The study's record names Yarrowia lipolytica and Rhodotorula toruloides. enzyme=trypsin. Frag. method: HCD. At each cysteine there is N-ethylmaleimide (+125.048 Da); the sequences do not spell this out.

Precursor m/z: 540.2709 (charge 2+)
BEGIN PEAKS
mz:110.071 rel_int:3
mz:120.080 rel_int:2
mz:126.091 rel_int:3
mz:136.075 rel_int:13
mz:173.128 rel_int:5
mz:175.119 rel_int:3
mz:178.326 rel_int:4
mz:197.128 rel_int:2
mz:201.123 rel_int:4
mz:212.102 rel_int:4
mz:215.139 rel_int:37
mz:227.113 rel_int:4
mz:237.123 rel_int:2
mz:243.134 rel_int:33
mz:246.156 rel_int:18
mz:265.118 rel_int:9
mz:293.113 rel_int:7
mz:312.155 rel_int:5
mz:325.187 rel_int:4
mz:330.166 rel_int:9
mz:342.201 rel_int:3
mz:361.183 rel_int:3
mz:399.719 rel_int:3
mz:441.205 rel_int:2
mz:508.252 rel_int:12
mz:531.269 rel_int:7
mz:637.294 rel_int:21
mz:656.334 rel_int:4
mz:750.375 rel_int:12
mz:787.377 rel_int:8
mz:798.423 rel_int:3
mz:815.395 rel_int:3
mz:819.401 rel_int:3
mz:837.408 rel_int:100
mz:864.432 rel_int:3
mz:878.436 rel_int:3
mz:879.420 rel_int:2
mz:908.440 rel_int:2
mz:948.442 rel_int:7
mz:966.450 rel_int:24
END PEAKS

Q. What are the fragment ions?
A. 175.12: y1+, 246.16: y2+, 361.18: y3+, 508.25: y4+, 637.29: y5+, 750.38: y6+, 837.41: y7+, 966.45: y8+, 243.13: b2+, 330.17: b3+, 819.40: y7-H2O+, 948.44: y8-H2O+, 312.16: b3-H2O+, 215.14: a2+, 531.27: prec-H2O++, 173.13: SL-CO internal, 201.12: SL internal, 120.08: imm(F)

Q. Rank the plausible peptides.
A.
1) IESLEFDAR: very strong

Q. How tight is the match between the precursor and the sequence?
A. Theory gives m/z 540.2720; the error is then -2.1 ppm.

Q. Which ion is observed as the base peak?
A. The peak at m/z 837.408 is the ion y7+, which here means the last 7 residues (SLEFDAR), charge 1+.

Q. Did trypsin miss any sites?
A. None.